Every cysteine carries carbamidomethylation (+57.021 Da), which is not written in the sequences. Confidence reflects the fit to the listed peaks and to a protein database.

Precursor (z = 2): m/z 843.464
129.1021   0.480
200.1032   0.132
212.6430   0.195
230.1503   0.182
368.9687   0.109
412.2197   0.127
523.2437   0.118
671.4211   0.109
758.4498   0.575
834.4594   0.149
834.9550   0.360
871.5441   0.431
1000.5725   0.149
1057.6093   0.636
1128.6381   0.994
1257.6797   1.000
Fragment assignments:
- y6, 671.4211
- y7, 758.4498
- y8, 871.5441
- y9, 1000.5725
- y10, 1057.6093
- y11, 1128.6381
- y12, 1257.6797
- b2, 200.1032
- b4-NH3, 412.2197
- parent-H2O++, 834.4594
- parent-NH3++, 834.9550
- int TK, 230.1503
Best candidate: QATKEAGEISGLNVLR
Confidence in the match: 0.99
Modifications: none | Formula: C71H124N22O25 | Theoretical neutral mass: 1684.9108 Da | Explained intensity: 84% | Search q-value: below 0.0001 | Measured neutral mass: 1684.913 Da

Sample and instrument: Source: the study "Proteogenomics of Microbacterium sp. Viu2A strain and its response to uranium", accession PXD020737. The origin of the sample is Microbacterium sp. Sample conditions: strain: Viu2A. Cleavage enzyme: trypsin. Run on Q Exactive HF.